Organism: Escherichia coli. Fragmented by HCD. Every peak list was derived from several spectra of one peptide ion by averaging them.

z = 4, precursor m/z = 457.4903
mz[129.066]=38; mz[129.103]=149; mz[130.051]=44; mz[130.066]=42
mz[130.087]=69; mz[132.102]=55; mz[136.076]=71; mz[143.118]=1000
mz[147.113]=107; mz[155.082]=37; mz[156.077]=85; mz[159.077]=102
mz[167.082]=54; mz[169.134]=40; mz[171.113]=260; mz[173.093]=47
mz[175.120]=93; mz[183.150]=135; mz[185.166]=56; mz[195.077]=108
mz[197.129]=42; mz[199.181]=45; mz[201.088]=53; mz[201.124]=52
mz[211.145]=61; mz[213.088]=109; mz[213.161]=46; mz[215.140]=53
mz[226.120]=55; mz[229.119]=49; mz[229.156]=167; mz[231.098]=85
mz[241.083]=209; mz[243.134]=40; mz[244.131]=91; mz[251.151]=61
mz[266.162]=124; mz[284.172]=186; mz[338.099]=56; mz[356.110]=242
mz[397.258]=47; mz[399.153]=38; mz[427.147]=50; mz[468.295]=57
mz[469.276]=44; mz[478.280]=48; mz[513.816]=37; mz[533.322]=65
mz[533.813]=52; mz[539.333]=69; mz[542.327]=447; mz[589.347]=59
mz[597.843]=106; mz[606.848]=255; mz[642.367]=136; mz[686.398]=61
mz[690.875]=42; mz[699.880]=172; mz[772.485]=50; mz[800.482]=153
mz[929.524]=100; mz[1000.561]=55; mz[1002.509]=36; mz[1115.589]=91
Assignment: GLEEDAEGLRAFAALHK
P(correct): 0.99
Modified residues: none | Monoisotopic mass: 1825.9323 Da | Share of listed intensity explained: 54%
What each peak is: 147.113 y1 +K | 284.172 y2 +H | 397.258 y3 +L | 468.295 y4 +A | 539.333 y5 +A | 686.398 y6 +F | 513.816 y9++ +LRA | 542.327 y10++ +G | 606.848 y11++ +E | 642.367 y12++ +A | 699.880 y13++ +D | 171.113 b2 +GL | 129.103 y1-H2O | 130.087 y1-NH3 | 266.162 y2-H2O | 533.813 y10-NH3++ | 597.843 y11-H2O++ | 690.875 y13-H2O++ | 143.118 a2 | 173.093 internal AE-CO | 201.088 internal AE | 215.140 internal LE-CO | 243.134 internal LE | 251.151 internal LH